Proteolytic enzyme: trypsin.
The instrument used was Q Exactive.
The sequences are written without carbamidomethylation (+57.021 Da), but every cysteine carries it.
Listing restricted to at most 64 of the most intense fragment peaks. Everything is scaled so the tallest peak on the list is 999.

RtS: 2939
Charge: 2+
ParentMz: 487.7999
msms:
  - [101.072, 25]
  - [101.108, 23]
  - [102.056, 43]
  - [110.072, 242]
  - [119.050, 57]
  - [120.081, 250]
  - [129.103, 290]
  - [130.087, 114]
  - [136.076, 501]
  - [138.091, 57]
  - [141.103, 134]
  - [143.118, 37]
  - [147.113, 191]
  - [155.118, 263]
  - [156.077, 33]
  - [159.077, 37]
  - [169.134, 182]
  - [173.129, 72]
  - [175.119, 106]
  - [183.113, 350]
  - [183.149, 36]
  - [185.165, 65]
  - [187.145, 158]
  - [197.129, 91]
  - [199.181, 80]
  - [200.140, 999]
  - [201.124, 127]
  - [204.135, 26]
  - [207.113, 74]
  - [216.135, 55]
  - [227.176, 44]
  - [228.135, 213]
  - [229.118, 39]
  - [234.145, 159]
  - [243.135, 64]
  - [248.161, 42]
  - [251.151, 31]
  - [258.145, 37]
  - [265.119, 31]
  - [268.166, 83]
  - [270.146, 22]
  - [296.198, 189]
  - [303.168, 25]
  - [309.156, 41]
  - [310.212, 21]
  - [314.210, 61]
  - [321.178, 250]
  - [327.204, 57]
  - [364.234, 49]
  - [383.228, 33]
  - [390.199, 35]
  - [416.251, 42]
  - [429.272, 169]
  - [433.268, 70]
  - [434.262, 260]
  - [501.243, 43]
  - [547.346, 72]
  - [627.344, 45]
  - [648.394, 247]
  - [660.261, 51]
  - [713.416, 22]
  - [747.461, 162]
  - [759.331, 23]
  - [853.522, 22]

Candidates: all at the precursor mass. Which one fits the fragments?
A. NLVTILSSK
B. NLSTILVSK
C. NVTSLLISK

Choice A, NLVTILSSK. Matched b and y fragment ions: 9 for A, 4 for B and 2 for C.

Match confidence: very strong, 99%
Fragment matches:
147.113  y1
234.145  y2
321.178  y3
434.262  y4
547.346  y5
648.394  y6
747.461  y7
228.135  b2
327.204  b3
129.103  y1-H2O
130.087  y1-NH3
216.135  y2-H2O
303.168  y3-H2O
416.251  y4-H2O
200.140  a2
296.198  internal-LVT-H2O
314.210  internal-LVT
101.108  immonium K